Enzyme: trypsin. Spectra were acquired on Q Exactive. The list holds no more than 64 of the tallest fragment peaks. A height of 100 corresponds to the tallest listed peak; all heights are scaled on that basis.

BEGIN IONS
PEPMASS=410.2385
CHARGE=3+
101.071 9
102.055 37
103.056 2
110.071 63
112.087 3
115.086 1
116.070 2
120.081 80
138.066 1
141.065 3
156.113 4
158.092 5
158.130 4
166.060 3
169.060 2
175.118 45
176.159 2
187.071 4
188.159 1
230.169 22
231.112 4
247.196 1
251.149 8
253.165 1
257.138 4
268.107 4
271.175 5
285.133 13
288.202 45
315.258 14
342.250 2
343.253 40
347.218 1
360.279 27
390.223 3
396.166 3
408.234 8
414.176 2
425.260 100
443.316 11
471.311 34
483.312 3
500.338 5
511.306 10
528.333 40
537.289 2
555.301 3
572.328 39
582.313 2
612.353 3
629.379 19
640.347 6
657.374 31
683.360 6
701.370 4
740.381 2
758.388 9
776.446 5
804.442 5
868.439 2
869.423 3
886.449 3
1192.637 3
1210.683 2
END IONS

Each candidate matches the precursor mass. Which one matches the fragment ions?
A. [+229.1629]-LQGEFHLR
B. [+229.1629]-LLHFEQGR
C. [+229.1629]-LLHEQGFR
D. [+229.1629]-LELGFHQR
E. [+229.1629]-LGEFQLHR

Candidate A. Matched b and y ions per candidate: 12 for A, 3 for B, 3 for C, 3 for D and 5 for E.

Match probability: 99%
Annotation: 175.118: y1, 288.202: y2, 425.260: y3, 572.328: y4, 701.370: y5, 758.388: y6, 886.449: y7, 343.253: b1, 471.311: b2, 528.333: b3, 657.374: b4, 804.442: b5, 158.092: y1-NH3, 271.175: y2-NH3, 408.234: y3-NH3, 555.301: y4-NH3, 683.360: y5-H2O, 740.381: y6-H2O, 868.439: y7-H2O, 869.423: y7-NH3, 511.306: b3-NH3, 640.347: b4-NH3, 315.258: a1, 443.316: a2, 500.338: a3, 629.379: a4, 776.446: a5, 169.060: GE-H2O internal, 187.071: GE internal, 251.149: HL internal, 257.138: FH-CO internal, 285.133: FH internal, 396.166: EFH-H2O internal, 414.176: EFH internal, 101.071: imm Q, 102.055: imm E, 110.071: imm H, 112.087: imm R-NH3, 120.081: imm F, 230.169: intact tag